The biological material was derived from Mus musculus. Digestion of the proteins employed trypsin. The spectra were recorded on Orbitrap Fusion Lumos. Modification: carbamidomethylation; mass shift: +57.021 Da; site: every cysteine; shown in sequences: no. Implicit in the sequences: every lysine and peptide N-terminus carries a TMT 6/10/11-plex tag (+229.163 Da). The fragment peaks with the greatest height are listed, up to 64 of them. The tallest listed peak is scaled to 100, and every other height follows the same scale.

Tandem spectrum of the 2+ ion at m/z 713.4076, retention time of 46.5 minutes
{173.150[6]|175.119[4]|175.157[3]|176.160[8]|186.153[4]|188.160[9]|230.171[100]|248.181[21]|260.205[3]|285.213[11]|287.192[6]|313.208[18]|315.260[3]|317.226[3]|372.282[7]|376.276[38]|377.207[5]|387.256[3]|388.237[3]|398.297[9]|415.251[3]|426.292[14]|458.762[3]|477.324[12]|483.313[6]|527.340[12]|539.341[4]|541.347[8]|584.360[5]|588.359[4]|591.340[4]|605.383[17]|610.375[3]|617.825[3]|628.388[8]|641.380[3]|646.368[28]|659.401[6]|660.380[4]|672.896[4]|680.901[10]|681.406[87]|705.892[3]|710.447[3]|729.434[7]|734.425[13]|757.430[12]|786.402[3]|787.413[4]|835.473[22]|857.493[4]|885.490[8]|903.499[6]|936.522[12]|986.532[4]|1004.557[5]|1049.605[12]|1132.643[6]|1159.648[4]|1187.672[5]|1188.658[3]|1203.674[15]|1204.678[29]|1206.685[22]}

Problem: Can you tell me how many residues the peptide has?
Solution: A total of 8 residues.

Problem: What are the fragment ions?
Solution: 230.171 (tag ion); 681.406 (parent-CH4SO 2+); 376.276 (y1); 835.473 (y5); 605.383 (y3); 426.292 (b2-CH4SO); 734.425 (y4); 936.522 (y6); 477.324 (y2); 527.340 (b3-CH4SO); 1049.605 (y7); 757.430 (b5-CH4SO); 628.388 (b4-CH4SO); 885.490 (b6-CH4SO); 377.207 (b1); 591.340 (b3); 588.359 (y3-NH3); 986.532 (b7-CH4SO)

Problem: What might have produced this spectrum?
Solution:
* M[Oxidation]LTTEQTK, 0.99

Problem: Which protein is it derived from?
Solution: Dystonin (Dst, Q91ZU6), residues 489 to 496.

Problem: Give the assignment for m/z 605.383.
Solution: The annotation at m/z 605.383 is y3, which stands for the last 3 residues (QTK), charge 1+.

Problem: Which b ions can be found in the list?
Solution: b1 and b3.

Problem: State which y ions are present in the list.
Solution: y1, y2, y3, y4, y5, y6 and y7.